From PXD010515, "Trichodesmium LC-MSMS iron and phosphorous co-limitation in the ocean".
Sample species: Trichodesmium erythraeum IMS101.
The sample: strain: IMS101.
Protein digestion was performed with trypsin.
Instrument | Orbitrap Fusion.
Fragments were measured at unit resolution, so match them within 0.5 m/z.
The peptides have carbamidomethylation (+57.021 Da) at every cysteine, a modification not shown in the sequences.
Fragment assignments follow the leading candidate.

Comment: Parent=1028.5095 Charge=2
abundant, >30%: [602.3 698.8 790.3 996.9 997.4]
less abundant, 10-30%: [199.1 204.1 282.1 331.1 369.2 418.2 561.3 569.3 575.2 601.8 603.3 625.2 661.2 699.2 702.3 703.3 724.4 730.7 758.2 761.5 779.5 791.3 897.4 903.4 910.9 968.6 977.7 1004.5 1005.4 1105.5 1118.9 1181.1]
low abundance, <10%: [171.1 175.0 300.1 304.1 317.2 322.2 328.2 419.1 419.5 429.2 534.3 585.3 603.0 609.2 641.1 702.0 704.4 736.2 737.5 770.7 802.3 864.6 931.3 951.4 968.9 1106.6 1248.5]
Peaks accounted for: a2 (171.1); b2 (199.1); y2 (204.1); b3-18 (282.1); y3 (317.2); y4 (418.2); b4-18 (429.2); b5 (534.3); y6-17 (585.3); y6 (602.3); y7 (703.3); y7+i (704.4); b7 (736.2); y8 (790.3); y8+i (791.3); y9 (903.4); b9 (951.4); y10 (1004.5); y10+i (1005.4); y11 (1105.5); b12-18 (1248.5)
Proposed peptides:
  TPTFSSDTNTTISTPSTLGK (confidence 0.99)
Modified residues: none; Matched intensity: 37%; Cleavages seen: 12 of 19; Taxon: Trichodesmium erythraeum; Observed mass: 2055.004 Da; Stretches of unproven order: T1-P2, T3-S5, S6-D7, T8-N9, P15-S16, G19-K20